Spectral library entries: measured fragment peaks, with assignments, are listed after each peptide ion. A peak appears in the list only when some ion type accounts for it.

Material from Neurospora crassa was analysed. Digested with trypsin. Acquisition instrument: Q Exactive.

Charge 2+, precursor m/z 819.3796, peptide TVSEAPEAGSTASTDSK
173.13,100 = a2
1150.52,77 = y12
201.12,48 = b2
217.08,45 = int(SE)
288.12,43 = int(SEA)
924.43,33 = y10
853.39,29 = y9
298.14,25 = int(EAP)
537.25,25 = y5
227.10,23 = int(PE)
575.77,23 = y12^2
399.19,19 = b4-H2O
234.15,18 = y2
470.23,15 = b5-H2O
709.34,15 = y7
270.14,14 = b3-H2O
129.10,12 = y1-H2O
608.29,11 = y6
199.11,11 = int(PE-CO)
288.16,11 = b3
189.09,11 = int(ST)
1221.56,10 = y13
796.37,10 = y8
450.22,10 = y4
1053.47,9 = y11
417.20,9 = b4
270.11,7 = int(SEA-H2O)
355.16,7 = int(PEAG)
566.76,7 = y12-H2O^2
201.09,7 = int(EA)
169.10,6 = int(AP)
488.24,6 = b5
1437.63,5 = y15
199.07,5 = int(SE-H2O)
349.17,3 = y3
187.11,3 = int(VS)
147.11,3 = y1
1035.45,3 = y11-H2O
Certainty: near certain